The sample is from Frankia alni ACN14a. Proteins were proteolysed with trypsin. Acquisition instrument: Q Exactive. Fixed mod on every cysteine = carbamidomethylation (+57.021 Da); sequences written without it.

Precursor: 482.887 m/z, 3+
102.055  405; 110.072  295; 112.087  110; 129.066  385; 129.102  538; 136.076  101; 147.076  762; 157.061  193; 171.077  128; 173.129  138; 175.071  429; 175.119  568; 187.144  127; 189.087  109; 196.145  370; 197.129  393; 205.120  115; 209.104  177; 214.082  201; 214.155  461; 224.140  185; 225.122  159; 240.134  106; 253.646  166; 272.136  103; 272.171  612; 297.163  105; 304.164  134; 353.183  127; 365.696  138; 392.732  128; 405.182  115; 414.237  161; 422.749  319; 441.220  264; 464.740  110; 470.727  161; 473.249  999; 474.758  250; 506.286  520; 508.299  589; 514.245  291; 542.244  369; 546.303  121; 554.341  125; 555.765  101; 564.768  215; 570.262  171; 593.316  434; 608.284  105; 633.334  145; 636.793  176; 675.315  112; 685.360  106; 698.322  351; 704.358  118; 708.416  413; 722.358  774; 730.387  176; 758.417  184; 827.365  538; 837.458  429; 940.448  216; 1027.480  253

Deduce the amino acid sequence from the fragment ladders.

Precursor neutral mass is 1445.639 Da (m/z 482.887, charge state 3+).

y series (read from the C-terminus; start 19.018, water plus a proton):
y1 175.119: +156.101 = R
y2 304.164: +129.045 = E
y3 441.220: +137.056 = H
y4 570.262: +129.042 = E
y5 698.322: +128.060 = Q
y6 827.365: +129.043 = E
y7 940.448: +113.083 = L/I
y8 1027.480: +87.032 = S
What is left from the last y ion to MH+: 419.17 = unidentified residues

Putting the steps together: [419.17]SLEQEHER. This is not a full sequence. L = Leu or Ile.

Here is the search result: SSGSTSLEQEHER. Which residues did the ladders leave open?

419.17: SSGST, 419.165 by calculation
The whole peptide comes to 1445.638 Da, against 1445.639 measured.

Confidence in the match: 99%
Fragment ions: 102.055 (immonium E), 110.072 (immonium H), 112.087 (immonium R-NH3), 147.076 (a(2)), 157.061 (b(2)-H2O), 175.071 (b(2)), 175.119 (y(1)), 214.082 (b(3)-H2O), 304.164 (y(2)), 405.182 (y(6)-H2O^2), 441.220 (y(3)), 470.727 (y(7)^2), 514.245 (y(8)^2), 555.765 (y(9)-H2O^2), 564.768 (y(9)^2), 570.262 (y(4)), 608.284 (y(10)^2), 636.793 (y(11)^2), 698.322 (y(5)), 827.365 (y(6)), 940.448 (y(7)), 1027.480 (y(8))